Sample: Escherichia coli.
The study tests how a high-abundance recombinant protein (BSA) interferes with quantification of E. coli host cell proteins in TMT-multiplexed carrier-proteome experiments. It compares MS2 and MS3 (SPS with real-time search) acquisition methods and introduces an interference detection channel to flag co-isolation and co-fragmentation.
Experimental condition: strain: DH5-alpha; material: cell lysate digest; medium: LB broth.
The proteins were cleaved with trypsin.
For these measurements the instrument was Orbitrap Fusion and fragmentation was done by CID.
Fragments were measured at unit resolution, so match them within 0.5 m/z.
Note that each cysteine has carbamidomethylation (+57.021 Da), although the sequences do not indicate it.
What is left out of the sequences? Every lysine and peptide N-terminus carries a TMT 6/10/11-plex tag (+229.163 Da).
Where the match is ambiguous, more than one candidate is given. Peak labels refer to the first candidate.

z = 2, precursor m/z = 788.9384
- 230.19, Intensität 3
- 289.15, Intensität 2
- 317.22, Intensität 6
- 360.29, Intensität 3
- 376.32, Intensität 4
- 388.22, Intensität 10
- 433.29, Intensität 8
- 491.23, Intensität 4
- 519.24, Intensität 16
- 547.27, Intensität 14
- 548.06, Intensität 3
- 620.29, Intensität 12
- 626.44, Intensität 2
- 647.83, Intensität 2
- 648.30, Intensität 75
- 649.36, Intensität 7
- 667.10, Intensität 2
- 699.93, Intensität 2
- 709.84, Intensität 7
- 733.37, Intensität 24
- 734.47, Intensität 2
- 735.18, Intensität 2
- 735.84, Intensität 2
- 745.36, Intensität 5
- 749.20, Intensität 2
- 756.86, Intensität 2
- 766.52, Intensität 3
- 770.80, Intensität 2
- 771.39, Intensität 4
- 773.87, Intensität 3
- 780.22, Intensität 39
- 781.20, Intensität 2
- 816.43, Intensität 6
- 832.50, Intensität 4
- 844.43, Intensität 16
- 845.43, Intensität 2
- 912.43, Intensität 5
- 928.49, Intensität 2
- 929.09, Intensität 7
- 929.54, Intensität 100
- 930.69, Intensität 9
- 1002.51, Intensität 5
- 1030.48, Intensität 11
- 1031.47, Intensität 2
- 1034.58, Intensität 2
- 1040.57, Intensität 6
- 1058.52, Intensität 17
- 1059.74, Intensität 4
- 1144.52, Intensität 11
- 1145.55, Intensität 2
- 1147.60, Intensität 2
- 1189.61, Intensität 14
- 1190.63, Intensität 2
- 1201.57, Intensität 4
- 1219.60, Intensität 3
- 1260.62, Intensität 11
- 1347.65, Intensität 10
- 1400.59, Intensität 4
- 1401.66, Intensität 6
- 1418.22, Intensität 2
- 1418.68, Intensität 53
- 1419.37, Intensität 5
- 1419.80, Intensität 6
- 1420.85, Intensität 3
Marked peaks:
y1 +K: 376.32
y2 +G: 433.29
y3 +N: 547.27
y4 +W: 733.37
y5 +V: 832.50
y6 +P: 929.54
y7 +E: 1058.52
y8 +M: 1189.61
y9 +A: 1260.62
b1 +S: 317.22
b2 +A: 388.22
b3 +M: 519.24
b4 +E: 648.30
b5 +P: 745.36
b6 +V: 844.43
b7 +W: 1030.48
b8 +N: 1144.52
b9 +G: 1201.57
y6-NH3: 912.43
y7-H2O: 1040.57
a1: 289.15
a2: 360.29
a3: 491.23
a4: 620.29
a6: 816.43
a7: 1002.51
precursor-H2O++: 780.22
b4 M+1: 649.36
y4 M+1: 734.47
b6 M+1: 845.43
y6 M+1: 930.69
b7 M+1: 1031.47
b8 M+1: 1145.55
y8 M+1: 1190.63
Proposed sequence: SAMEPVWNGK, probability 0.99
Mods: only the fixed ones | Molecular formula: C65[13C]8H115N15[15N]2O19S | Mass error: +8.7 ppm | Explained intensity: 75% | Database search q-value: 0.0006 | Protein's organism: Escherichia coli | Order not fixed by the main ion series: none